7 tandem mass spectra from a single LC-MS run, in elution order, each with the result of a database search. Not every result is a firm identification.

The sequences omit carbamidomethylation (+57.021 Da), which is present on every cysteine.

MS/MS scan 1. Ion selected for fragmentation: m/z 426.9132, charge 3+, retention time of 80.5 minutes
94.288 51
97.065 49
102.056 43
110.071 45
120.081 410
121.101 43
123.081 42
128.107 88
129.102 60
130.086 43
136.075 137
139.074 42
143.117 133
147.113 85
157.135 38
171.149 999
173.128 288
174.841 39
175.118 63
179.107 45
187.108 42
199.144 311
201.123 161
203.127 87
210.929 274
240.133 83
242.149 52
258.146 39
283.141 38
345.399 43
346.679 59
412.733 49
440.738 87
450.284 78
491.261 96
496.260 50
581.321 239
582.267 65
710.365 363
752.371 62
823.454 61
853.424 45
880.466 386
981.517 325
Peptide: VVVTGIEMFRK
Confidence: very strong, 99%
Also possible: -
Peak labels: y1 +K (147.113); y3 +FR (450.284); y4 +M (581.321); y5 +E (710.365); y6 +I (823.454); y7 +G (880.466); y7^2+ (440.738); y8 +T (981.517); y8^2+ (491.261); b2 +VV (199.144); y1-18 (129.102); y1-17 (130.086); y5-18^2+ (346.679); a2 (171.149); int VT-28 (173.128); int VT (201.123); int VTG-18 (240.133); int VTG (258.146); imm. E (102.056); imm. F (120.081)

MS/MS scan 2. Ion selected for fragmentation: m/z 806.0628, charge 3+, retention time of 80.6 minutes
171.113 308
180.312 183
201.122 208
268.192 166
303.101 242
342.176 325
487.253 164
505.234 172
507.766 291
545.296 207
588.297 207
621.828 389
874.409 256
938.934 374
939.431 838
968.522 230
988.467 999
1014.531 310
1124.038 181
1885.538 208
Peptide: VAGNVVENFEDIDKAPEERER
Confidence: strong, 90%
Also possible: -
Peak labels: y8 (1014.531); y8^2+ (507.766); y10^2+ +ID (621.828); y14^2+ (874.409); y15^2+ +E (938.934); y16^2+ +V (988.467); b2 +VA (171.113); b4 +GN (342.176)

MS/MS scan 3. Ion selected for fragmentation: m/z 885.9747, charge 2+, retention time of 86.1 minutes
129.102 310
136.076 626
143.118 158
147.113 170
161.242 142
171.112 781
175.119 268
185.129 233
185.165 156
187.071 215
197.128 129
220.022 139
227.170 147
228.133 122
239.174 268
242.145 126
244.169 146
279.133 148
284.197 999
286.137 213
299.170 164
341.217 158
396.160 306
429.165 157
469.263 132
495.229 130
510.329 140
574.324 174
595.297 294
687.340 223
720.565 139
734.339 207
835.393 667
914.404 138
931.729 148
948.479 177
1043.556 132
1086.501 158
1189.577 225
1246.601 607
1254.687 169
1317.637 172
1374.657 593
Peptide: VAIIGSGPAGLTCAGDLAK
Confidence: very strong, 99%
Also possible: -
Peak labels: y1 +K (147.113); y6 (574.324); y7 +C (734.339); y8 +T (835.393); y9 +L (948.479); y14 (1317.637); y15 +G (1374.657); b2 +VA (171.112); b3 +I (284.197); y1-18 (129.102); a2 (143.118); int GDL (286.137)

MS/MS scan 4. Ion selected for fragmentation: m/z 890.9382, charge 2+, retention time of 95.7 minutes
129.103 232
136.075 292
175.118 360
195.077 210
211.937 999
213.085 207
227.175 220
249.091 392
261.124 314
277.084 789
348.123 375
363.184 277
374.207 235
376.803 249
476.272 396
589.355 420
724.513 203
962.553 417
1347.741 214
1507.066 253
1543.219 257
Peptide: M[+15.9949]EANLEDPYILITDK
Confidence: strong, 90%
Also possible: -
Peak labels: y3 +TDK (363.184); y4 +I (476.272); y5 +L (589.355); y8 +PYI (962.553); b2 +M[+15.9949]E (277.084); b3 +A (348.123); y1-18 (129.103); b2-64 (213.085); a2 (249.091); int IL (227.175); int PY (261.124); int PYI (374.207); imm. Y (136.075)

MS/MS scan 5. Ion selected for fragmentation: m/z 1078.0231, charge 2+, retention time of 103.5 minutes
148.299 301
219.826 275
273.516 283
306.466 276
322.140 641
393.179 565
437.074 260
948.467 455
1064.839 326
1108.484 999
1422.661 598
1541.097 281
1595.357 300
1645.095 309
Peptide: SAYALGGLGSGICPDEEAFIK
Confidence: strong, 90%
Also possible: -
Peak labels: y8 (948.467); y9 +C (1108.484); y13 (1422.661); b3 +SAY (322.140); b4 +A (393.179)

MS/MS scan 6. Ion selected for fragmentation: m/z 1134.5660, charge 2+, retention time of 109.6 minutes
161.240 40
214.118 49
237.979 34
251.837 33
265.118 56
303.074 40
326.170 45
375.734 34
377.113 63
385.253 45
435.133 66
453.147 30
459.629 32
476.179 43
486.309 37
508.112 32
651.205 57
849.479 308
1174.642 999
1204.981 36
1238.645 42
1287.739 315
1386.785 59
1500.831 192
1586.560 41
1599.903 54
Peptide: EYCTDVNVIPIDSIYTPIR
Confidence: very strong, 99%
Also possible: -
Peak labels: y3 +PIR (385.253); y4 +T (486.309); y7 +SIY (849.479); y10 +PID (1174.642); y11 +I (1287.739); y12 +V (1386.785); y13 +N (1500.831); y14 +V (1599.903); b3 +EYC (453.147); b3-18 (435.133); b5-18 (651.205); a2 (265.118); int VN (214.118); int PID (326.170); int CTD (377.113); int CTDV (476.179)

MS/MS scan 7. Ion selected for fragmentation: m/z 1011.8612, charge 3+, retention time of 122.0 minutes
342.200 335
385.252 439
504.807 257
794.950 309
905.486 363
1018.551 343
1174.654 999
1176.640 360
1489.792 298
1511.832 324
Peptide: IIDFPLSNCINSGIDTVGVLTQYQPLR
Confidence: weak, 60%
Also possible: -
Peak labels: y3 +PLR (385.252); y7 (905.486); y8 +L (1018.551); y10 +GV (1174.654); y13 +DTV (1489.792); b3 +IID (342.200)

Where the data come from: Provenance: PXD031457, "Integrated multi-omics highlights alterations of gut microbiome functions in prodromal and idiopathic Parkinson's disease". Multi-omics study (metagenomics, metatranscriptomics, metabolomics and metaproteomics) of fecal microbiomes from people with Parkinson's disease, people with idiopathic REM sleep behaviour disorder (a prodrome of Parkinson's disease) and healthy controls. These runs are label-free metaproteomics of stool samples, aimed at functional differences of the gut microbiome between the groups. Sample details: organism: human gut metagenome; material: feces. Digestion enzyme: trypsin. Acquired on Q Exactive HF.